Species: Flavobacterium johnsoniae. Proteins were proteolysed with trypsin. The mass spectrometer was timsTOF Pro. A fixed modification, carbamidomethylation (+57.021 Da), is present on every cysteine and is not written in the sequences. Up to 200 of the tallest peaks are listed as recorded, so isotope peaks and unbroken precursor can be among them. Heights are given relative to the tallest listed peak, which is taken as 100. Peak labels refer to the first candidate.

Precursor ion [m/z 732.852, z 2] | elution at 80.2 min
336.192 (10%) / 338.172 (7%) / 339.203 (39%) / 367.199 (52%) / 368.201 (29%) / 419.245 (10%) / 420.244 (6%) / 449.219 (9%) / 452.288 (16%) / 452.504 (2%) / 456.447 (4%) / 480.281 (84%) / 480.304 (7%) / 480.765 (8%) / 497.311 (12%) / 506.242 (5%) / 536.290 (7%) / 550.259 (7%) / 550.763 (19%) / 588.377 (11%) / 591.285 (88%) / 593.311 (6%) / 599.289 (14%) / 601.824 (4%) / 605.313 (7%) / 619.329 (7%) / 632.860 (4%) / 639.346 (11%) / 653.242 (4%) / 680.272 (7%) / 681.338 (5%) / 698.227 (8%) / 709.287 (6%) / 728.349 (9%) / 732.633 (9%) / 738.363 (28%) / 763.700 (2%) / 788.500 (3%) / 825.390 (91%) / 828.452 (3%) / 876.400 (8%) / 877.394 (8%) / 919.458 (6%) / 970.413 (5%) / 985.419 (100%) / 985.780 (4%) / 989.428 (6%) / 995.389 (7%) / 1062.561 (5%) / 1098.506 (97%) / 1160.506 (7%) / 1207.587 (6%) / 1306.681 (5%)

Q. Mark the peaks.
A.
a4 339.203
b4 367.199
b4 13C 368.201
y3 419.245
y3 13C 420.244
a5 452.288
b5 480.281
y5 591.285
y10^2 599.289
y6 738.363
y7 825.390
y8 985.419
y9 1098.506

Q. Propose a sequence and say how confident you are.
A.
#1 (pyro)-QGVVLCSFGDMIR | 99%

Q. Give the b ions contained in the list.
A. b4 and b5.

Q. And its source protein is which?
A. Hydrogenase expression/formation protein HypD (Fjoh_3912, A5FCZ4), residues 81 to 93.